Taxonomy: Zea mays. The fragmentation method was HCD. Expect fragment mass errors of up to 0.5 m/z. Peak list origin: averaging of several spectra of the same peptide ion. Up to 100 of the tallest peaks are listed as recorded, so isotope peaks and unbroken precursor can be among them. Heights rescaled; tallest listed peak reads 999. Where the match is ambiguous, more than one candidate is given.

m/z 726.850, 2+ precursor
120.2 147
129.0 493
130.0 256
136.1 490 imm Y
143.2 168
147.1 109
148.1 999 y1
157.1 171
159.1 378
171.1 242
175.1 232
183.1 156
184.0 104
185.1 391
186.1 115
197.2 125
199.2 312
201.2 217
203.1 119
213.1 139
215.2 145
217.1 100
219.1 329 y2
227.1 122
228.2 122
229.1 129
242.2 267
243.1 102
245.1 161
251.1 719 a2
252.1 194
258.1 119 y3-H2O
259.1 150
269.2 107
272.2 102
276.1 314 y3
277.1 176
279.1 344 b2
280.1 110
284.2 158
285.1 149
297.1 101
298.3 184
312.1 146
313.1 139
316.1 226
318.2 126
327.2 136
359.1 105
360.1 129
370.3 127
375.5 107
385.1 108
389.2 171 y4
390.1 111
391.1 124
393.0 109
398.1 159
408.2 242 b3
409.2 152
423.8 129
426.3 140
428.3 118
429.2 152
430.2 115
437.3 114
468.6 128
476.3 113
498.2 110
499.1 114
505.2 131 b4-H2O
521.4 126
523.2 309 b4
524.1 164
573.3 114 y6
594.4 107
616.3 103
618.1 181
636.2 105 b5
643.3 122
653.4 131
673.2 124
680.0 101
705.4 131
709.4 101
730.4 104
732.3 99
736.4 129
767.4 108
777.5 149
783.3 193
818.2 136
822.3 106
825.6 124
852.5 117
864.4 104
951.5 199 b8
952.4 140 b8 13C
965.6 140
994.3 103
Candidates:
#1 DYEDIMLALLGAE	confident, 99%
Chemical formula: C64H101N13O23S
Share of listed intensity explained: 27%
Cleavages seen: 10 of 12
Order not fixed by the main ion series: D1-Y2, M6-L7